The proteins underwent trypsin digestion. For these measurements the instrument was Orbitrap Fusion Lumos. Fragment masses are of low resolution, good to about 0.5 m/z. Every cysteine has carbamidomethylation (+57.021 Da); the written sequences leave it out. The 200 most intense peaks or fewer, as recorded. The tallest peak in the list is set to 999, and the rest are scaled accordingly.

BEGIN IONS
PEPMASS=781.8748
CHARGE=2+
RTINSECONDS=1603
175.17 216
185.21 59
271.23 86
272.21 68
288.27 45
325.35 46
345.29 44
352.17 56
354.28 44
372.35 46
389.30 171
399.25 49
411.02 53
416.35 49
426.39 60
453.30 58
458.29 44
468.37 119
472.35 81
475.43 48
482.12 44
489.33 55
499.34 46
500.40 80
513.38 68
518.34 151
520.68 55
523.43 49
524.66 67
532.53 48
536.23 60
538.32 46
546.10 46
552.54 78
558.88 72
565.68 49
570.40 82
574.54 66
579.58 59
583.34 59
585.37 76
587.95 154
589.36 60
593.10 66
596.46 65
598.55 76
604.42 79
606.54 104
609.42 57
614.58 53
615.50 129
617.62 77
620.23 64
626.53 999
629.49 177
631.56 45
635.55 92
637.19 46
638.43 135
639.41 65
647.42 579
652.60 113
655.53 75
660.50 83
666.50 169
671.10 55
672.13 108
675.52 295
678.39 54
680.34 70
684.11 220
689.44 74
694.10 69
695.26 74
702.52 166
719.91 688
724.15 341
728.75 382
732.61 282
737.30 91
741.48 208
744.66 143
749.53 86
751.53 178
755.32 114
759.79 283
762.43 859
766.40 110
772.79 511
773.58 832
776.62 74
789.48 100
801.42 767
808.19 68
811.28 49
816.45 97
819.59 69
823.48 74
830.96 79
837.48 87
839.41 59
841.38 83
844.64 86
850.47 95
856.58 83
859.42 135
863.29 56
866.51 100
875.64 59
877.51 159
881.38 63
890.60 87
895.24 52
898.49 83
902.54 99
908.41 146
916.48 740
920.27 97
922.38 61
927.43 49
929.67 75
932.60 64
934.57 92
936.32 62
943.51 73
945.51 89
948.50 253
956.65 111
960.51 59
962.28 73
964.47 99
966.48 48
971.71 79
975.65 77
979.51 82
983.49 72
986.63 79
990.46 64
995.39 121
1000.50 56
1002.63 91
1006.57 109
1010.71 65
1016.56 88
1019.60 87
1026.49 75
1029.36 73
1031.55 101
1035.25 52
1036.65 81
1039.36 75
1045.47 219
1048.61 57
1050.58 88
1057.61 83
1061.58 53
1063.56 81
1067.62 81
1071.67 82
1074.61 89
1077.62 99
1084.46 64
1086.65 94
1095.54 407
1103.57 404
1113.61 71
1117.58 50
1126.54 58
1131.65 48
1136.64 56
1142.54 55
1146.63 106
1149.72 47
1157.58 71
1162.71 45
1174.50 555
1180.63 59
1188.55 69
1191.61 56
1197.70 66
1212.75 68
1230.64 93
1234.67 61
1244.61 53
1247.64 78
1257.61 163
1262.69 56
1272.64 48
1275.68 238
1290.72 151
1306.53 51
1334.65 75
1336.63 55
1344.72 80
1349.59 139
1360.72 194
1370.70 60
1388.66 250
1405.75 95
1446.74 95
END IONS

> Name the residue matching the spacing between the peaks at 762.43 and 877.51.
The match is aspartate (D): gap 115.08, residue mass 115.03.

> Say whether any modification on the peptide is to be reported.
None to report.

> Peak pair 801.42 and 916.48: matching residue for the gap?
Peak-to-peak difference 115.06; matches aspartate (D), residue mass 115.03.

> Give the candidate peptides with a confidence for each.
VPDRFADDEETLR
Confidence: 99%

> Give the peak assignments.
[(175.17, "y1"), (288.27, "y2"), (389.30, "y3"), (518.34, "y4"), (647.42, "y5"), (762.43, "y6"), (877.51, "y7"), (948.50, "y8"), (1095.54, "y9"), (626.53, "y10^2"), (684.11, "y11^2"), (732.61, "y12^2"), (468.37, "b4"), (615.50, "b5"), (801.42, "b7"), (916.48, "b8"), (1045.47, "b9"), (1174.50, "b10"), (1275.68, "b11"), (1388.66, "b12"), (271.23, "y2-NH3"), (859.42, "y7-H2O"), (1446.74, "y12-NH3"), (898.49, "b8-H2O"), (1157.58, "b10-NH3"), (1257.61, "b11-H2O"), (1370.70, "b12-H2O"), (1360.72, "a12"), (772.79, "precursor-H2O^2")]

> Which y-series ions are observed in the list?
y1, y2, y3, y4, y5, y6, y7, y8, y9, y10, y11 and y12.